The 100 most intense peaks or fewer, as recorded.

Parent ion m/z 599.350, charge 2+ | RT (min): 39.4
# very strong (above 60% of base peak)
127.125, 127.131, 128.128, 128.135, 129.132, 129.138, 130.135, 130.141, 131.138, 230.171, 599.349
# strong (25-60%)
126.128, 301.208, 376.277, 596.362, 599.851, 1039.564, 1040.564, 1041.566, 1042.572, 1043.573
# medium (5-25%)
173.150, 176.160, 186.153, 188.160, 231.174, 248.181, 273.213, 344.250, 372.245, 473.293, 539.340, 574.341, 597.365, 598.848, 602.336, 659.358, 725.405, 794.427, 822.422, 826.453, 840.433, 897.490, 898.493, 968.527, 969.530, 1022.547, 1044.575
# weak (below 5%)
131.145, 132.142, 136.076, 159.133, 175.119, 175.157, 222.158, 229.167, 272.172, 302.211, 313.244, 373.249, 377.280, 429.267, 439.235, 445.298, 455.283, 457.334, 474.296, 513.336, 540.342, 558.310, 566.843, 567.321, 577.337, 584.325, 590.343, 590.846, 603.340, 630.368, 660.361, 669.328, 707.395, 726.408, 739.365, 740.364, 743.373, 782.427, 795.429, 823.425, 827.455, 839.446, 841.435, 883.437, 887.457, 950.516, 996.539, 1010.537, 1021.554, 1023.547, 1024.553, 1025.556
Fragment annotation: reporter ion = 126.128, reporter ion = 127.125, reporter ion = 127.131, reporter ion = 128.128, reporter ion = 128.135, reporter ion = 129.132, reporter ion = 129.138, reporter ion = 130.135, reporter ion = 130.141, reporter ion = 131.138, reporter ion = 131.145, reporter ion isotope = 132.142, immonium Y = 136.076, whole tag = 230.171, whole tag isotope = 231.174, a1 = 273.213, b1 = 301.208, b1 isotope = 302.211, a2 = 344.250, b2 = 372.245, b2 isotope = 373.249, y1 = 376.277, y1 isotope = 377.280, a3 = 445.298, b3-H2O = 455.283, b3 = 473.293, b3 isotope = 474.296, y2 = 539.340, y2 isotope = 540.342, a4 = 574.341, b4-H2O = 584.325, precursor-H2O++ = 590.343, precursor-H2O++ isotope = 590.846, y3 = 596.362, y3 isotope = 597.365, precursor++ = 599.349, precursor++ isotope = 599.851, b4 = 602.336, b4 isotope = 603.340, b5 = 659.358, b5 isotope = 660.361, y4-H2O = 707.395, y4 = 725.405, y4 isotope = 726.408, a6 = 794.427, a6 isotope = 795.429, b6 = 822.422, b6 isotope = 823.425, y5 = 826.453, y5 isotope = 827.455, y6 = 897.490, y6 isotope = 898.493
Assignment: (tmt)-AATEGYK(tmt) (very strong)
PTMs: a TMT 6/10/11-plex tag on the N-terminus and a TMT 6/10/11-plex tag on K7; Calculated monoisotopic mass: 1196.6807 Da; Explained intensity: 82%; Backbone bonds with an ion: 6 of 6; Neutral mass: 1196.685 Da

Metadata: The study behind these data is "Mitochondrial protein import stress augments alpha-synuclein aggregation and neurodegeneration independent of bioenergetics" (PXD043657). Sample species: Mus musculus. Conditions of this sample: material: spinal cord, Triton X-100 insoluble fraction; extract: 0.5% Triton X-100 insoluble fraction. Enzymatic digestion was performed using trypsin. Acquisition was done on Orbitrap Fusion Lumos.